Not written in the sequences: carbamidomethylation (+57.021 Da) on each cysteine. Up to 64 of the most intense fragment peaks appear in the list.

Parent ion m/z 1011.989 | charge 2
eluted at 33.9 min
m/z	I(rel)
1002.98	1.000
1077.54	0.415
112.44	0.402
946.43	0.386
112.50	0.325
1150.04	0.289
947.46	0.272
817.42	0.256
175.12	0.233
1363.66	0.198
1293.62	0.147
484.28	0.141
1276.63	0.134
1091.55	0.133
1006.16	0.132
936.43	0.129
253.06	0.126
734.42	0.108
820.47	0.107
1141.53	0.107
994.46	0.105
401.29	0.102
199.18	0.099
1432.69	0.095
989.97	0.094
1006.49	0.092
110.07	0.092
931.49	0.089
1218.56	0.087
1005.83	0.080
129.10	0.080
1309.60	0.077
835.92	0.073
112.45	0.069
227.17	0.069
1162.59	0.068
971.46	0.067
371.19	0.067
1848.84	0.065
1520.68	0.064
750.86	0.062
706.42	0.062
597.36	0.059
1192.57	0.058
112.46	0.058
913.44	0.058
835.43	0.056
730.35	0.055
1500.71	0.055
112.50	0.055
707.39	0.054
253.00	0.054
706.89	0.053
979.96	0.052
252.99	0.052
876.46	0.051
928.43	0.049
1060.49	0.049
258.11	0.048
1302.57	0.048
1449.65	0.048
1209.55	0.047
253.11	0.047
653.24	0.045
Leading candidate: EMEAIRTDNQNFASQLR - 0.99
Modified residues: none; Formula: C83H135N27O30S; Monoisotopic mass: 2021.9589 Da; Backbone bonds with an ion: 9 of 16; Protein match: Myotonin-protein kinase (DMPK, Q09013); Position in protein: 488-504; Species: Homo sapiens; Order not shown by the fragments: M2-E3, A4-R6, N9-N11, S14-L16
Assignments:
175.12: y1
730.35: b6
817.42: y14++
928.43: b8-H2O
946.43: b8
947.46: y16++
1002.98: prec-H2O++
1077.54: y9
1192.57: y10
1293.62: y11
1302.57: b11
1432.69: y12-NH3
1449.65: b12
1520.68: b13
1848.84: b16

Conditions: Derived from Homo sapiens. Recorded for this sample: material: right atrium biopsy; clinical group: mitral valve regurgitation; fraction: 7. Proteins were subjected to digestion with trypsin. Instrument and fragmentation method: Q Exactive, HCD.